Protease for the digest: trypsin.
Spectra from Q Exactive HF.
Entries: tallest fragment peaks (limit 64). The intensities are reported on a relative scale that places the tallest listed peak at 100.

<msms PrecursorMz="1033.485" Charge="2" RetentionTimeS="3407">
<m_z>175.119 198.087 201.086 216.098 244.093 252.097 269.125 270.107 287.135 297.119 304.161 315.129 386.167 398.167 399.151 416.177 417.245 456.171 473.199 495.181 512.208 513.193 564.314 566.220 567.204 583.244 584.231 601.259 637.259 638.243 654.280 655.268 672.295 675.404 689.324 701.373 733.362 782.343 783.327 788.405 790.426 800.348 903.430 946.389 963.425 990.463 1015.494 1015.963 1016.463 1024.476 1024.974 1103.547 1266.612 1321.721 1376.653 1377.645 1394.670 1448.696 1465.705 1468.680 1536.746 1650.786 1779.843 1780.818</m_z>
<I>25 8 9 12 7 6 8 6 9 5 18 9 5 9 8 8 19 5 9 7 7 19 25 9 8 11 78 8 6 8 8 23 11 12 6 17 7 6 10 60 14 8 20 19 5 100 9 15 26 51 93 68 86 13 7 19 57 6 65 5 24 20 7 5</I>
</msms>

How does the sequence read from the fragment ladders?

The precursor m/z of 1033.485 at charge 2+ translates to a neutral mass of 2064.955 Da.

y ladder (C-terminus first), start = water + proton (19.018):
y1 175.119: +156.101 = R
y2 304.161: +129.042 = E
y3 417.245: +113.084 = L/I
y4 564.314: +147.069 = F
y5 701.373: +137.059 = H
y6 788.405: +87.032 = S
y7 903.430: +115.025 = D
y8 990.463: +87.033 = S
y9 1103.547: +113.084 = L/I
y10 1266.612: +163.065 = Y
y11 1394.670: +128.058 = Q
y12 1465.705: +71.035 = A
y13 1536.746: +71.041 = A
y14 1650.786: +114.040 = N
y15 1779.843: +129.057 = E
Going from the last y ion to the whole peptide (MH+): 286.12 = residues left unassigned

b ladder from the N-terminus, baseline proton = 1.007:
b2 216.098: +215.091 = a gap that may be N + T, or Q + S (this step gives no order)
b3 287.135: +71.037 = A
b4 416.177: +129.042 = E
b6 601.259: +185.082 = a gap that may be A + N, or G + Q (this step gives no order)
b7 672.295: +71.036 = A
b8 800.348: +128.053 = Q
b9 963.425: +163.077 = Y

Sequence with mass gaps: [gap 215.091]AENAAQYLSDSHFLER. L = Leu or Ile.

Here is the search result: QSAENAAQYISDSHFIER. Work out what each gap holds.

QS accounts for the 215.091 gap (calc. 215.091).
The peptide's calculated mass is 2064.950 Da.

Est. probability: 99%
Peak annotations: 175.119 -> y1; 304.161 -> y2; 417.245 -> y3; 564.314 -> y4; 701.373 -> y5; 788.405 -> y6; 903.430 -> y7; 990.463 -> y8; 1103.547 -> y9; 1266.612 -> y10; 1394.670 -> y11; 1465.705 -> y12; 733.362 -> y12^2; 1536.746 -> y13; 1650.786 -> y14; 1779.843 -> y15; 216.098 -> b2; 287.135 -> b3; 416.177 -> b4; 601.259 -> b6; 672.295 -> b7; 800.348 -> b8; 963.425 -> b9; 1376.653 -> y11-H2O; 1377.645 -> y11-NH3; 689.324 -> y11-NH3^2; 198.087 -> b2-H2O; 269.125 -> b3-H2O; 270.107 -> b3-NH3; 398.167 -> b4-H2O; 399.151 -> b4-NH3; 512.208 -> b5-H2O; 513.193 -> b5-NH3; 583.244 -> b6-H2O; 584.231 -> b6-NH3; 654.280 -> b7-H2O; 655.268 -> b7-NH3; 782.343 -> b8-H2O; 783.327 -> b8-NH3; 946.389 -> b9-NH3; 1024.476 -> prec-H2O^2; 1024.974 -> prec-NH3^2; 201.086 -> AE internal; 244.093 -> EN internal; 297.119 -> AEN-H2O internal; 315.129 -> AEN internal; 386.167 -> AENA internal